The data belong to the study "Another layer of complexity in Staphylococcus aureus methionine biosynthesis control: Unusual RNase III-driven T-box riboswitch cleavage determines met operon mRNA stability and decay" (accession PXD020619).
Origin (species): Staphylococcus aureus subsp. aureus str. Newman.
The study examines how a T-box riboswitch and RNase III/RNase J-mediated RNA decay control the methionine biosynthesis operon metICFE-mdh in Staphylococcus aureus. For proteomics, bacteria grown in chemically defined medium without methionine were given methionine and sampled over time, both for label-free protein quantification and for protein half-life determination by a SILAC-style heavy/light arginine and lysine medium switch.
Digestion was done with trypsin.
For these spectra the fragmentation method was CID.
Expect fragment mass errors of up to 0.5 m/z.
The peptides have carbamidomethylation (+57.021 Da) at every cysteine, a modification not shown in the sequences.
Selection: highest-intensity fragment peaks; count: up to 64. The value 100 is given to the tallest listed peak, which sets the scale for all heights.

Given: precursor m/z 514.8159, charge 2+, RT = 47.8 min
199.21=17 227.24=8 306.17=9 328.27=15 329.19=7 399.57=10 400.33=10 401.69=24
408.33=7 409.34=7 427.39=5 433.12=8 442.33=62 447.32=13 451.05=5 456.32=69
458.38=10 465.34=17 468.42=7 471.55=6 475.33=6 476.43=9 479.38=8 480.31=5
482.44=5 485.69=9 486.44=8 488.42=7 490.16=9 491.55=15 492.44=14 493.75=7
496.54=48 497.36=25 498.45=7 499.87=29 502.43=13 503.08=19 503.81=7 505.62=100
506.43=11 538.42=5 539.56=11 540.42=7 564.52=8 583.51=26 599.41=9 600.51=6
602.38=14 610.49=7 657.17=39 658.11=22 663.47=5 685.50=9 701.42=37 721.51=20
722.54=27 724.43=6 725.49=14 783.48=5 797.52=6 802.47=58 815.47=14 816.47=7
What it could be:
1) LITVHHPIV | 0.99
Formula: C49H81N13O11; Calculated monoisotopic mass: 1027.6179 Da; Share of listed intensity explained: 34%; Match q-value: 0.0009; From protein: Urease subunit gamma (ureA, A6QJC8); Protein positions: 92-100; Species: Staphylococcus aureus
Peak labels: {"p-H2O(2+)": 505.62, "b8(2+)": 456.32, "y7": 802.47, "y6": 701.42, "a2": 199.21, "y4": 465.34, "y3 or b3": 328.27, "y5": 602.38, "y8(2+)": 458.38, "b5": 564.52, "b2": 227.24, "b4": 427.39}